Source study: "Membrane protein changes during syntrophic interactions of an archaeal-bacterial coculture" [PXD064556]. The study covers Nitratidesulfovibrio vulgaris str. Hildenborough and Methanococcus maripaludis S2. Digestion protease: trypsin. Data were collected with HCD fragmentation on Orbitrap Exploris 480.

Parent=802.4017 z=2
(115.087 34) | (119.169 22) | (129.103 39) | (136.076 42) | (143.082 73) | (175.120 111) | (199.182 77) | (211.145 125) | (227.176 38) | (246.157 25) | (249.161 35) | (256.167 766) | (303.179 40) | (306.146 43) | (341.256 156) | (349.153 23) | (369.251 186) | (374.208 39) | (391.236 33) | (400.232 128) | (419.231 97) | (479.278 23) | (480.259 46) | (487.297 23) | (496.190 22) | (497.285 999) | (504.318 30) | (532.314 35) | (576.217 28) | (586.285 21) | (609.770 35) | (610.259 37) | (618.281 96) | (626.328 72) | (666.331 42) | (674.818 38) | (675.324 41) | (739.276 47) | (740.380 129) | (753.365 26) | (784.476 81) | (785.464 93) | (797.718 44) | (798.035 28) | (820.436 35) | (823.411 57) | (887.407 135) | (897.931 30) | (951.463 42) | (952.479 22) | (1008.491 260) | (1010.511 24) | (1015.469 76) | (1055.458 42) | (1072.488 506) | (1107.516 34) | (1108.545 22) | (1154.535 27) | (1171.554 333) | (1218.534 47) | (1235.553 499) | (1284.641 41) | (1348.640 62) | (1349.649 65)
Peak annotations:
y1 +R: 175.120
y2 +A: 246.157
y3 +G: 303.179
y4 +P: 400.232
y5 +P: 497.285
y6 +E: 626.328
y8 +M[Oxidation]N: 887.407
y9 +Q: 1015.469
y10 +G: 1072.488
y11 +Y: 1235.553
y11^2: 618.281
y12 +I: 1348.640
y12^2: 674.818
b2 +AA: 143.082
b3 +L: 256.167
b4 +I: 369.251
b5 +Y: 532.314
b10: 1107.516
y5-17: 480.259
y8-64: 823.411
y9-64: 951.463
y10-64: 1008.491
y10-17: 1055.458
y11-64: 1171.554
y11-17: 1218.534
y11-64^2: 586.285
y11-17^2: 609.770
y12-64: 1284.641
a2: 115.087
a4: 341.256
a5: 504.318
internal LI-28: 199.182
internal LI: 227.176
internal YGQ: 349.153
internal YGQM[Oxidation]: 496.190
imm. Y: 136.076
y12^2 M+1: 675.324
y12 M+1: 1349.649
Candidate peptides: {"AALIYGQM[Oxidation]NEPPGAR": "99%"}
Formula: C69H110N20O22S
Calculated monoisotopic mass: 1602.7824 Da
Precursor error: +4.0 ppm
Share of listed intensity explained: 82%
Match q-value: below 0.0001
Protein's organism: Nitratidesulfovibrio vulgaris
Stretches of unproven order: M8-N9